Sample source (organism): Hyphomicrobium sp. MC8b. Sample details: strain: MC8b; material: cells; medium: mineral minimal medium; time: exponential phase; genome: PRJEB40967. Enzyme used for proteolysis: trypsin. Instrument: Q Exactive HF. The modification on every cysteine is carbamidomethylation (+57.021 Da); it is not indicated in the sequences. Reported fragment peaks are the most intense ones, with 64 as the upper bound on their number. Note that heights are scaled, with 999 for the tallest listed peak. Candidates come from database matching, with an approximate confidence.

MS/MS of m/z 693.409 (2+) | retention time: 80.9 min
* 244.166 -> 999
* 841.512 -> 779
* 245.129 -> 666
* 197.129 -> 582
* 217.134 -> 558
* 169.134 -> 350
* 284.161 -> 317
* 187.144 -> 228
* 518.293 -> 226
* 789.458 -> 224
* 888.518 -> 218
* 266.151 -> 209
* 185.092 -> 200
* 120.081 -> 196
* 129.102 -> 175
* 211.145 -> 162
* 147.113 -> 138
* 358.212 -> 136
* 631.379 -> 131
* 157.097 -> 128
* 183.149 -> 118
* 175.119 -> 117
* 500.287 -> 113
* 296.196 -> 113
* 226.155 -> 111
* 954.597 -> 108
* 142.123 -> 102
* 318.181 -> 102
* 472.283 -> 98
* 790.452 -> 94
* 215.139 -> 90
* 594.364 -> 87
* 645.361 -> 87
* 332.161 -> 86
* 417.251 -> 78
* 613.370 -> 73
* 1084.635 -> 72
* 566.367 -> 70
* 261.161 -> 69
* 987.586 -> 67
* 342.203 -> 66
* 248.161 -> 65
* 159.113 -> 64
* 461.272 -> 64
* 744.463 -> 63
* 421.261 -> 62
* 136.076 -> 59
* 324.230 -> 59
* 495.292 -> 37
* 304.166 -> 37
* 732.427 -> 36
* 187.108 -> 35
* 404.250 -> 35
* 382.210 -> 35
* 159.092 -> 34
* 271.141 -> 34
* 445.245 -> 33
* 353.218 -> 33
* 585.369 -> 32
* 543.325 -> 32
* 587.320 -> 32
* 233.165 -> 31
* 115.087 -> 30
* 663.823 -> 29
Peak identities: y2+ 244.166; b2-H2O+ 197.129; b3-H2O+ 284.161; a2+ 187.144; y7+ 789.458; y8+ 888.518; immonium F 120.081; y1-H2O+ 129.102; y1+ 147.113; internal PVVGF 500.287; internal PVV 296.196; y2-H2O+ 226.155; internal GFI 318.181; y4+ 472.283; b2+ 215.139; internal VGFI 417.251; internal PVVGFI 613.370; y10+ 1084.635; y9+ 987.586; internal ILD 342.203; internal VGF 304.166; y6+ 732.427; internal PVVG 353.218; y5+ 585.369
Interpretation: ITSPVVGFILDPK [0.99]
Mods: none
Theoretical neutral mass: 1384.7966 Da
Share of listed intensity explained: 44%
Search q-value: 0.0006
Protein: Lipid-binding SYLF domain-containing protein (SAMN04488557_4148, A0A1I7NWU0)
Location: 152-164